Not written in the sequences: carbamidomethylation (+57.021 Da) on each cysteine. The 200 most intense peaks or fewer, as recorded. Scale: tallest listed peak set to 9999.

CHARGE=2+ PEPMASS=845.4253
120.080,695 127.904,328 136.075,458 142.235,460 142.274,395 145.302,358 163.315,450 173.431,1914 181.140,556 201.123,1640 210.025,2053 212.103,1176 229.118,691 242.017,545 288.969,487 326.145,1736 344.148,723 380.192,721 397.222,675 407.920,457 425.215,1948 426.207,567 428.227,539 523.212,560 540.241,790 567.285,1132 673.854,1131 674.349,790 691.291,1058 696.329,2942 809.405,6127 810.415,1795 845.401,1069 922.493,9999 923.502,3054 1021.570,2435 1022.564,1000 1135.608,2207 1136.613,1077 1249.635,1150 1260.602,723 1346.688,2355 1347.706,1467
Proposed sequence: DLDPNNVIIEQEER(+6) (prob. 0.99)
Calculated monoisotopic mass: 1688.8313 Da; Mass error: +2.8 ppm; Backbone bonds with an ion: 10 of 13; From protein: Zinc finger CCHC domain-containing protein 17 (ZCCHC17, Q9NP64); Residues: 97-110; Protein's organism: Homo sapiens; Neutral mass: 1688.836 Da; Stretches of unproven order: D1-L2, Q11-E13
Fragment assignments:
| m/z | ion |
|---|---|
| 181.140 | y1 |
| 201.123 | a2 |
| 212.103 | PN internal |
| 229.118 | b2 |
| 326.145 | PNN internal |
| 344.148 | b3 |
| 425.215 | PNNV internal |
| 567.285 | y4 |
| 673.854 | y11²⁺ |
| 696.329 | y5 |
| 809.405 | y6 |
| 810.415 | y6 isotope |
| 922.493 | y7 |
| 923.502 | y7 isotope |
| 1021.570 | y8 |
| 1022.564 | y8 isotope |
| 1135.608 | y9 |
| 1136.613 | y9 isotope |
| 1249.635 | y10 |
| 1346.688 | y11 |

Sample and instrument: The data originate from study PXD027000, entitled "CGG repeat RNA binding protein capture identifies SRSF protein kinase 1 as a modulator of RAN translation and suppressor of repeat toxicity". Species of origin: Homo sapiens. Sample conditions: strain: HEK293T; material: cells; extract: FLAG pull-down of PP7-tagged RNA. The protease here was trypsin. Precursors were fragmented using HCD; instrument: Orbitrap Fusion.